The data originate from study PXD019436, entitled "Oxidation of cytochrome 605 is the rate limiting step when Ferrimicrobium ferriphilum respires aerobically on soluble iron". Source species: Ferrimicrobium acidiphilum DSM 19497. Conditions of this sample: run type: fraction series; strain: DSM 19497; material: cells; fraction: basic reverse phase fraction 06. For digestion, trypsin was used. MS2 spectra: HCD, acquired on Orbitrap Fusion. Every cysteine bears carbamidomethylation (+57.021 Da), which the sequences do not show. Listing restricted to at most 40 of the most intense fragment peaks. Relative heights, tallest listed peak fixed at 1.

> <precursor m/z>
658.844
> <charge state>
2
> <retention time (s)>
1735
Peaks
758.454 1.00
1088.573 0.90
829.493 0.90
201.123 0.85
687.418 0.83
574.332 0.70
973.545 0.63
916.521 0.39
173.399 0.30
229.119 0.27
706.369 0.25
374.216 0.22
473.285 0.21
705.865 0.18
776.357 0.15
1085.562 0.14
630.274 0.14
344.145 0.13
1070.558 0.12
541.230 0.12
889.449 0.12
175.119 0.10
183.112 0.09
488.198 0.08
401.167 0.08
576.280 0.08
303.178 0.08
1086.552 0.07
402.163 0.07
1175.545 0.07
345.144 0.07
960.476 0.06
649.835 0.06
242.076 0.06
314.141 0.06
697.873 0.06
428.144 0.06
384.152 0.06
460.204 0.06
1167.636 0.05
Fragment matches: 175.119 [y1] | 201.123 [a2] | 229.119 [b2] | 303.178 [y2] | 344.145 [b3] | 374.216 [y3] | 401.167 [b4] | 460.204 [a5] | 473.285 [y4] | 488.198 [b5] | 541.230 [b6-H2O] | 574.332 [y5] | 630.274 [b7] | 649.835 [precursor-H2O^2] | 687.418 [y6] | 758.454 [y7] | 829.493 [y8] | 916.521 [y9] | 973.545 [y10] | 1070.558 [y11-H2O] | 1088.573 [y11]
Likeliest peptide: DLDGSAALTVAQR, probability 99%
PTMs: none | Molecular formula: C54H93N17O21 | Monoisotopic mass: 1315.6732 Da | Share of listed intensity explained: 80% | Backbone bonds with an ion: 11 of 12 | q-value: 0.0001 | Measured neutral mass: 1315.673 Da | Order not shown by the fragments: D1-L2